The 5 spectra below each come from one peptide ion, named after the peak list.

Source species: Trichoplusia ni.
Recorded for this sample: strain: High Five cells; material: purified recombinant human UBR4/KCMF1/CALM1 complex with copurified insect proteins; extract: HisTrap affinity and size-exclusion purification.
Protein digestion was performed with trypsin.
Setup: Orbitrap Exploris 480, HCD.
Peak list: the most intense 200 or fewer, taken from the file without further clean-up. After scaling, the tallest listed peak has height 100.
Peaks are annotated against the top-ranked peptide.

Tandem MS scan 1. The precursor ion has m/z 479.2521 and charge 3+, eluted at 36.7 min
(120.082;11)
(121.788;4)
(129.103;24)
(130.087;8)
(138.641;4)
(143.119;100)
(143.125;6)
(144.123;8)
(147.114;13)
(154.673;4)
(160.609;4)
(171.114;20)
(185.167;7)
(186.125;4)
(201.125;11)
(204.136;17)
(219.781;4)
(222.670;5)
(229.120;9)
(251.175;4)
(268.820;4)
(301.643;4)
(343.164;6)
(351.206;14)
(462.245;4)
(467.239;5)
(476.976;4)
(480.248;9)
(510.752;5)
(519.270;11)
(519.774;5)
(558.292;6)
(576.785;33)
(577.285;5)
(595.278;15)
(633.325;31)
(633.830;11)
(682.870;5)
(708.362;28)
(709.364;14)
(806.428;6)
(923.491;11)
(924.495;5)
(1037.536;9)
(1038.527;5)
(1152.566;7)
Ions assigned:
m/z 147.11: y1 +K
m/z 204.14: y2 +G
m/z 351.21: y3 +F
m/z 595.28: y5 +DE
m/z 708.36: y6 +L
m/z 923.49: y8 +SK
m/z 462.25: y8^2
m/z 1037.54: y9 +N
m/z 519.27: y9^2
m/z 1152.57: y10 +D
m/z 576.79: y10^2
m/z 633.33: y11^2 +L
m/z 171.11: b2 +AV
m/z 129.10: y1-18
m/z 130.09: y1-17
m/z 186.13: y2-18
m/z 510.75: y9-17^2
m/z 143.12: a2
m/z 201.13: int LD-28
m/z 229.12: int LD
m/z 343.16: int LDN
m/z 120.08: F immonium
m/z 144.12: a2 M+1
m/z 519.77: y9^2 M+1
m/z 577.29: y10^2 M+1
m/z 633.83: y11^2 M+1
m/z 709.36: y6 M+1
m/z 924.50: y8 M+1
Best match: AVLDNSKLDEFGK (confident, 99%)
Modifications: none | Calculated mass: 1434.7355 Da | Bond coverage: 9 of 12

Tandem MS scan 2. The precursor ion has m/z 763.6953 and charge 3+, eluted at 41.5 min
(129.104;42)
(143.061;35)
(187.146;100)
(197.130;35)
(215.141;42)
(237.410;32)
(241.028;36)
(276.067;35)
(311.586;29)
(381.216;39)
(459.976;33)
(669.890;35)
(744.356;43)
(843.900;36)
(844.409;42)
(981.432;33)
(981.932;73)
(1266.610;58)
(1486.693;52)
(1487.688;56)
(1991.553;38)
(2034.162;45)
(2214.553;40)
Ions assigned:
m/z 381.22: y3 +SFK
m/z 1266.61: y11
m/z 1486.69: y13 +GY
m/z 843.90: y15^2 +TV
m/z 981.43: y17^2 +C[+57.0215]D
m/z 215.14: b2 +LT
m/z 129.10: y1-18
m/z 197.13: b2-18
m/z 187.15: a2
m/z 981.93: y17^2 M+1
m/z 1487.69: y13 M+1
Best match: LTIC[+57.0215]DTVGYGDQVNKEDSFK (probable, 90%)
Modifications: carbamidomethylation on C4 | Calculated mass: 2288.0631 Da | Bond coverage: 6 of 19

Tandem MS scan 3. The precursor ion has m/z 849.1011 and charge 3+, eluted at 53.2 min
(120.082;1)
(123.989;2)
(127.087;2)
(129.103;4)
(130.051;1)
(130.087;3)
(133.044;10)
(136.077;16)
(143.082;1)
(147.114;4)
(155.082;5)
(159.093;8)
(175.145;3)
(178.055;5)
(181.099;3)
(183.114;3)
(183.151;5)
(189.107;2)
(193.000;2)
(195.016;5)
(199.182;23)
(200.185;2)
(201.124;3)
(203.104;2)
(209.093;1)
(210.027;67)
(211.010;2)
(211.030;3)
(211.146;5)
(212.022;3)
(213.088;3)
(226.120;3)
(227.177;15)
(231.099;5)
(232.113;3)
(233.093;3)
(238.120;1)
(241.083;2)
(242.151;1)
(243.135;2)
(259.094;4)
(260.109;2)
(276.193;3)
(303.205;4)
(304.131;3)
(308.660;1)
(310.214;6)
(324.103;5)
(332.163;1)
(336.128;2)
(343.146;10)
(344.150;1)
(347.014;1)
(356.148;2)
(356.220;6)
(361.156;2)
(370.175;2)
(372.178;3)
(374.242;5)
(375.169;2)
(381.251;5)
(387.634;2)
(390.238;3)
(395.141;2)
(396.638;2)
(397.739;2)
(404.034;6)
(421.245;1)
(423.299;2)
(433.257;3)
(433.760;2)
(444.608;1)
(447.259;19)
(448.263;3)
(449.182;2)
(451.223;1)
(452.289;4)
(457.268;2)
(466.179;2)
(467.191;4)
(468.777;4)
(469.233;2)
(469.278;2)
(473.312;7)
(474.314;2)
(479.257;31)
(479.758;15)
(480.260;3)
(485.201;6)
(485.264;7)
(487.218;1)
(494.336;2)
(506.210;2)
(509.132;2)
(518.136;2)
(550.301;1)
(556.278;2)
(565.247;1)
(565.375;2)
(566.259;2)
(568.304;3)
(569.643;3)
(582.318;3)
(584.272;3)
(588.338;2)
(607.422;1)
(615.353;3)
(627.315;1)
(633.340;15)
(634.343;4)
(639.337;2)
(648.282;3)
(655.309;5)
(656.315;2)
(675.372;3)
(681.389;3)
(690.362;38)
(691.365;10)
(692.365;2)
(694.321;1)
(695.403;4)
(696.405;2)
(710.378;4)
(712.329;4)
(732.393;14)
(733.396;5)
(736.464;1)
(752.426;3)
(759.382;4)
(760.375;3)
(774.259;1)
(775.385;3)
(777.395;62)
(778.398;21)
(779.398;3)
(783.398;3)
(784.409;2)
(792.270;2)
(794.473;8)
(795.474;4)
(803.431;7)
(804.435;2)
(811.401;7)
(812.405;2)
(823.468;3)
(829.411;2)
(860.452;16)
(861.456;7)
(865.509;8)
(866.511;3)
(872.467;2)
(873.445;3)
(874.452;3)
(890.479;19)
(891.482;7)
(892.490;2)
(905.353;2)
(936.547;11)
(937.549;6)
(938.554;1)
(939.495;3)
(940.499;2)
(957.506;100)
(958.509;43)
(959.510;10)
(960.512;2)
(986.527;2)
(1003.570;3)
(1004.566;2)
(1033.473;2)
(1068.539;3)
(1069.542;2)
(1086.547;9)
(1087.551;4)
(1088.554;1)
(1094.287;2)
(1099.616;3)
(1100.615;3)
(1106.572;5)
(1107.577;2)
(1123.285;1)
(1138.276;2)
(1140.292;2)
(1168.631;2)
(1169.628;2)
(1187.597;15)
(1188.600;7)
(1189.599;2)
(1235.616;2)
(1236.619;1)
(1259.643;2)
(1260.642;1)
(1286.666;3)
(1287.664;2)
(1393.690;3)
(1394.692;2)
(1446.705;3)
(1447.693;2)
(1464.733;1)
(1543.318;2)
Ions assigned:
m/z 147.11: y1 +K
m/z 303.21: y3 +GV
m/z 374.24: y4 +A
m/z 473.31: y5 +V
m/z 588.34: y6 +D
m/z 675.37: y7 +S
m/z 732.39: y8 +G
m/z 803.43: y9 +A
m/z 860.45: y10 +G
m/z 957.51: y11 +P
m/z 479.26: y11^2
m/z 1086.55: y12 +E
m/z 1187.60: y13 +T
m/z 1286.67: y14 +V
m/z 1446.71: y15 +C[+57.0215]
m/z 227.18: b2 +LI
m/z 356.22: b3 +E
m/z 485.26: b4 +E
m/z 582.32: b5 +P
m/z 695.40: b6 +I
m/z 794.47: b7 +V
m/z 865.51: b8 +A
m/z 936.55: b9 +A
m/z 1099.62: b10 +Y
m/z 1259.64: b11 +C[+57.0215]
m/z 129.10: y1-18
m/z 130.09: y1-17
m/z 939.50: y11-18
m/z 1068.54: y12-18
m/z 199.18: a2
m/z 457.27: a4
m/z 127.09: int PG-28
m/z 143.08: int AA
m/z 155.08: int PG
m/z 183.11: int VT-18
m/z 183.15: int PI-28
m/z 201.12: int VT
m/z 203.10: int TE-28
m/z 211.15: int PI
m/z 213.09: int TE-18
m/z 226.12: int PGA
m/z 231.10: int TE
m/z 232.11: int C[+57.0215]V-28
m/z 241.08: int EE-18
m/z 242.15: int VAA
m/z 243.14: int IE
m/z 259.09: int EE
m/z 260.11: int C[+57.0215]V
m/z 310.21: int PIV
m/z 324.10: int YC[+57.0215]
m/z 343.15: int C[+57.0215]VT-18
m/z 356.15: int EEP
m/z 361.16: int C[+57.0215]VT
m/z 370.18: int PGAGS
m/z 372.18: int IEE
m/z 381.25: int PIVA
m/z 395.14: int AYC[+57.0215]
m/z 452.29: int PIVAA
m/z 466.18: int AAYC[+57.0215]
m/z 469.23: int IEEP
m/z 485.20: int PGAGSD
m/z 615.35: int PIVAAY
m/z 133.04: C(cam) immonium
m/z 136.08: Y immonium
m/z 200.19: a2 M+1
m/z 344.15: int C[+57.0215]VT-18 M+1
m/z 474.31: y5 M+1
m/z 479.76: y11^2 M+1
m/z 480.26: y11^2 M+2
m/z 696.41: b6 M+1
m/z 733.40: y8 M+1
m/z 795.47: b7 M+1
m/z 804.44: y9 M+1
m/z 861.46: y10 M+1
m/z 866.51: b8 M+1
m/z 937.55: b9 M+1
m/z 938.55: b9 M+2
m/z 940.50: y11-18 M+1
m/z 958.51: y11 M+1
m/z 959.51: y11 M+2
m/z 960.51: y11 M+3
m/z 1069.54: y12-18 M+1
m/z 1087.55: y12 M+1
m/z 1088.55: y12 M+2
m/z 1100.62: b10 M+1
m/z 1188.60: y13 M+1
m/z 1189.60: y13 M+2
m/z 1260.64: b11 M+1
m/z 1287.66: y14 M+1
Best match: LIEEPIVAAYC[+57.0215]VTEPGAGSDVAGVK (confident, 99%)
Modifications: carbamidomethylation on C11 | Calculated mass: 2544.2782 Da | Bond coverage: 22 of 24

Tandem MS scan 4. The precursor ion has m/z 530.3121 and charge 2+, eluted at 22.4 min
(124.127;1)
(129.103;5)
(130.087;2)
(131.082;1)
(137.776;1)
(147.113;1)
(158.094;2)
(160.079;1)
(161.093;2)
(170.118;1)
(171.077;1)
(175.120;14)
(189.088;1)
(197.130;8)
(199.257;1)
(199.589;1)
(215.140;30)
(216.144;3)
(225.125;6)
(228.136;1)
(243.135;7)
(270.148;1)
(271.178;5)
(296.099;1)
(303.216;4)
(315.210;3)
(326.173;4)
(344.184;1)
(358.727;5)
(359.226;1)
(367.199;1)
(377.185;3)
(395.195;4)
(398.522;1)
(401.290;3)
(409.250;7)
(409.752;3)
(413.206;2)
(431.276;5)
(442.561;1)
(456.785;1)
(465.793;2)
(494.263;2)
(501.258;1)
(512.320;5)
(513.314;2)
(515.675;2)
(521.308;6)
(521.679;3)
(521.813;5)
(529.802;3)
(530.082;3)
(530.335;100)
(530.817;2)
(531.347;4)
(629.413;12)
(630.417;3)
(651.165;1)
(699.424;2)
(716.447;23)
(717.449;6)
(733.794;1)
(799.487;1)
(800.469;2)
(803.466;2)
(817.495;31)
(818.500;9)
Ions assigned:
m/z 175.12: y1 +R
m/z 303.22: y2 +K
m/z 431.28: y3 +Q
m/z 629.41: y5 +VV
m/z 315.21: y5^2
m/z 716.45: y6 +S
m/z 358.73: y6^2
m/z 817.50: y7 +T
m/z 409.25: y7^2
m/z 465.79: y8^2 +L
m/z 243.14: b2 +EL
m/z 344.18: b3 +T
m/z 158.09: y1-17
m/z 513.31: y4-17
m/z 699.42: y6-17
m/z 799.49: y7-18
m/z 800.47: y7-17
m/z 456.79: y8-18^2
m/z 225.13: b2-18
m/z 326.17: b3-18
m/z 413.21: b4-18
m/z 215.14: a2
m/z 521.31: precursor-18^2
m/z 161.09: int TS-28
m/z 171.08: int TS-18
m/z 189.09: int TS
m/z 228.14: int VQ
m/z 216.14: a2 M+1
m/z 359.23: y6^2 M+1
m/z 409.75: y7^2 M+1
m/z 521.81: precursor-18^2 M+1
m/z 630.42: y5 M+1
m/z 717.45: y6 M+1
m/z 818.50: y7 M+1
Best match: ELTSVVQKR (confident, 99%)
Modifications: none | Calculated mass: 1058.6084 Da | Bond coverage: 7 of 8

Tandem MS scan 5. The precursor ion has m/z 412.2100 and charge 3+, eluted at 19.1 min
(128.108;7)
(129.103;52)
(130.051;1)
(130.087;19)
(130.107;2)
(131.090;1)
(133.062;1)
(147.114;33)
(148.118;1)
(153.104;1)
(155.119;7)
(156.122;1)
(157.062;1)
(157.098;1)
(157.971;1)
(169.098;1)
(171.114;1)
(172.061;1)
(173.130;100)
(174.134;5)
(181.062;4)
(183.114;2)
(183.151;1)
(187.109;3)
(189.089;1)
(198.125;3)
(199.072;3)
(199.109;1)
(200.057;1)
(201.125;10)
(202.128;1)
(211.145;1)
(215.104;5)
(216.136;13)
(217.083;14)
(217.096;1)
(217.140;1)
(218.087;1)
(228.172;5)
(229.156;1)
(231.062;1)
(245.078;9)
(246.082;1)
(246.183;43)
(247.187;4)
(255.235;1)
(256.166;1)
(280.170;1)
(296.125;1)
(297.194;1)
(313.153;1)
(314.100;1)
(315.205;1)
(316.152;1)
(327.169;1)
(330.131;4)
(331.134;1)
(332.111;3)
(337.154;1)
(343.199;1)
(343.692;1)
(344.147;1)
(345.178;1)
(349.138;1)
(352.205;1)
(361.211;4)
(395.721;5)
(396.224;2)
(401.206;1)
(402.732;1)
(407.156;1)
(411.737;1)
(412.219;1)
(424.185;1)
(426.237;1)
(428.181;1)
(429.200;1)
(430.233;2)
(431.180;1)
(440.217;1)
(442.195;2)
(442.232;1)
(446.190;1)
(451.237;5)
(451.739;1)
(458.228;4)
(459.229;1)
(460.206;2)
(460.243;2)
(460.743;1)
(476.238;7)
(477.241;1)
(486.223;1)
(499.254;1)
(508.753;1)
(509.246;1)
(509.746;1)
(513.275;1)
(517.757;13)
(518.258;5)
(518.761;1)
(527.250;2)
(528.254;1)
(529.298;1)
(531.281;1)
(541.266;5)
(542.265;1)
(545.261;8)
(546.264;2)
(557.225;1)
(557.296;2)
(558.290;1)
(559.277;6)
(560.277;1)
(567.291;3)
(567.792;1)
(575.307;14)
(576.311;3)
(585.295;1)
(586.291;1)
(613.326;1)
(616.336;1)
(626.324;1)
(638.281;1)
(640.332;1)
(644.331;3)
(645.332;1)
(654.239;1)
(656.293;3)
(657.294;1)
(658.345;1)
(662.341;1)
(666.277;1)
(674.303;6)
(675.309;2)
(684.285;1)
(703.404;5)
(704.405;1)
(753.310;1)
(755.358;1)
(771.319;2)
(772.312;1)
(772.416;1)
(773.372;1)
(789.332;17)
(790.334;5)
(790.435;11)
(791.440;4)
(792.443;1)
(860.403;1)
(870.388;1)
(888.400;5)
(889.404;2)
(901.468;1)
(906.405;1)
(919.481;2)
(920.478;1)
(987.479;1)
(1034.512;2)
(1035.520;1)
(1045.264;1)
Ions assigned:
m/z 147.11: y1 +K
m/z 246.18: y2 +V
m/z 361.21: y3 +D
m/z 476.24: y4 +D
m/z 575.31: y5 +V
m/z 703.40: y6 +K
m/z 352.21: y6^2
m/z 790.44: y7 +S
m/z 395.72: y7^2
m/z 919.48: y8 +E
m/z 460.24: y8^2
m/z 1034.51: y9 +D
m/z 517.76: y9^2
m/z 567.29: y10^2 +V
m/z 201.13: b2 +TV
m/z 316.15: b3 +D
m/z 129.10: y1-18
m/z 130.09: y1-17
m/z 228.17: y2-18
m/z 229.16: y2-17
m/z 343.20: y3-18
m/z 458.23: y4-18
m/z 557.30: y5-18
m/z 343.69: y6-17^2
m/z 901.47: y8-18
m/z 451.24: y8-18^2
m/z 508.75: y9-18^2
m/z 509.25: y9-17^2
m/z 183.11: b2-18
m/z 429.20: b8-17^2
m/z 486.22: b9-18^2
m/z 173.13: a2
m/z 187.11: int VD-28
m/z 189.09: int ES-28
m/z 198.13: int SK-18
m/z 199.07: int ES-18
m/z 215.10: int VD
m/z 216.14: int SK
m/z 217.08: int ES
m/z 231.06: int DD
m/z 245.08: int DE
m/z 297.19: int SKV-18
m/z 314.10: int DES-18
m/z 315.21: int SKV
m/z 327.17: int ESK-18
m/z 330.13: int VDD
m/z 332.11: int DES
m/z 344.15: int VDE
m/z 345.18: int ESK
m/z 430.23: int SKVD
m/z 431.18: int VDES
m/z 460.21: int DESK
m/z 130.11: y1-18 M+1
m/z 131.09: y1-17 M+1
m/z 148.12: y1 M+1
m/z 174.13: a2 M+1
m/z 202.13: b2 M+1
m/z 217.14: int SK M+1
m/z 218.09: int ES M+1
m/z 246.08: int DE M+1
m/z 247.19: y2 M+1
m/z 331.13: int VDD M+1
m/z 396.22: y7^2 M+1
m/z 451.74: y8-18^2 M+1
m/z 459.23: y4-18 M+1
m/z 460.74: y8^2 M+1
m/z 477.24: y4 M+1
m/z 509.75: y9-17^2 M+1
m/z 518.26: y9^2 M+1
m/z 518.76: y9^2 M+2
m/z 567.79: y10^2 M+1
m/z 576.31: y5 M+1
m/z 704.41: y6 M+1
m/z 791.44: y7 M+1
m/z 792.44: y7 M+2
m/z 920.48: y8 M+1
m/z 1035.52: y9 M+1
Best match: TVDESKVDDVK (confident, 99%)
Modifications: none | Calculated mass: 1233.6089 Da | Bond coverage: 10 of 10